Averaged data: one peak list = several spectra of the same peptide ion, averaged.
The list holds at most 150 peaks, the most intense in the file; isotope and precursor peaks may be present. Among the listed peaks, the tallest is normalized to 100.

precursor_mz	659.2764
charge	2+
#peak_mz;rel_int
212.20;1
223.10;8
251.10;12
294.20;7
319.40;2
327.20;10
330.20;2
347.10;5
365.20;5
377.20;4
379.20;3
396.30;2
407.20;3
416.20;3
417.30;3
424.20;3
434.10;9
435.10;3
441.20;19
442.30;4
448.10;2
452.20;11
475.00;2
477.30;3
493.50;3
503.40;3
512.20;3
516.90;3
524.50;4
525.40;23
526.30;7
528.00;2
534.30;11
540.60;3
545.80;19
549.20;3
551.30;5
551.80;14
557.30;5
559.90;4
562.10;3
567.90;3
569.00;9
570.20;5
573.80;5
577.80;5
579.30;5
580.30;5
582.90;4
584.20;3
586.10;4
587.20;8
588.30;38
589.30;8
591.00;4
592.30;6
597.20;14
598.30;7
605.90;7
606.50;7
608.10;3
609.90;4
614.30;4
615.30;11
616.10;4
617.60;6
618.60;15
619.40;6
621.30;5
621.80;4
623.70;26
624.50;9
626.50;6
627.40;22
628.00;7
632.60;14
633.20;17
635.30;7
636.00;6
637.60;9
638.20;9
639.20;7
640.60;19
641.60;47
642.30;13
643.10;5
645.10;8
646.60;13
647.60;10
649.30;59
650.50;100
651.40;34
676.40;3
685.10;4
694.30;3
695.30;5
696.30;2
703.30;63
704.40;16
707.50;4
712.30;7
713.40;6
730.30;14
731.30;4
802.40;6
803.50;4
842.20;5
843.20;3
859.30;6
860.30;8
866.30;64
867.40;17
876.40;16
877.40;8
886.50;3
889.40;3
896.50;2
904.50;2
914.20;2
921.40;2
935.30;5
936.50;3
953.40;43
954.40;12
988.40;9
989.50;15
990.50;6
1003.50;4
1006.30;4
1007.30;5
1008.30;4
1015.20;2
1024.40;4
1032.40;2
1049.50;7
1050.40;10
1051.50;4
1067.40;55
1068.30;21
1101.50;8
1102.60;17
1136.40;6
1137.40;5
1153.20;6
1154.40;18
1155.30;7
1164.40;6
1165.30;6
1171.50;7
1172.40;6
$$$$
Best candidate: YSNSYDFFM[Oxidation]K
Chance of being right: 99%
Alternatives: none
PTMs: oxidation on M9
Molecular formula: C61H80N12O19S
Calculated mass: 1316.5383 Da
Explained intensity: 45%
Cleavages seen: 8 of 9
Protein: Aspartate--tRNA ligase, cytoplasmic (dps1, O74407)
Location: 490-499
Organism: Schizosaccharomyces pombe
Fragment assignments:
- a2, 223.10
- b2, 251.10
- y2, 294.20
- b3-H2O, 347.10
- b3, 365.20
- b4-H2O, 434.10
- y3, 441.20
- y3 13C, 442.30
- b4, 452.20
- y8-H2O++, 525.40
- y8++, 534.30
- y4, 588.30
- y4 13C, 589.30
- b5-H2O, 597.20
- b5-H2O 13C, 598.30
- b5, 615.30
- parent-H2O++, 650.50
- y5, 703.30
- y5 13C, 704.40
- b6-H2O, 712.30
- b6, 730.30
- b6 13C, 731.30
- b7-H2O, 859.30
- b7-NH3, 860.30
- y6, 866.30
- y6 13C, 867.40
- y7, 953.40
- y7 13C, 954.40
- b8, 1024.40
- y8-NH3, 1050.40
- y8-NH3 13C, 1051.50
- y8, 1067.40
- y8 13C, 1068.30
- y9 or b9-NH3, 1154.40
- b9, 1171.50
- b9 13C, 1172.40

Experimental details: Sample origin: Schizosaccharomyces pombe. Acquired with CID fragmentation. Fragment tolerance: 0.5 m/z.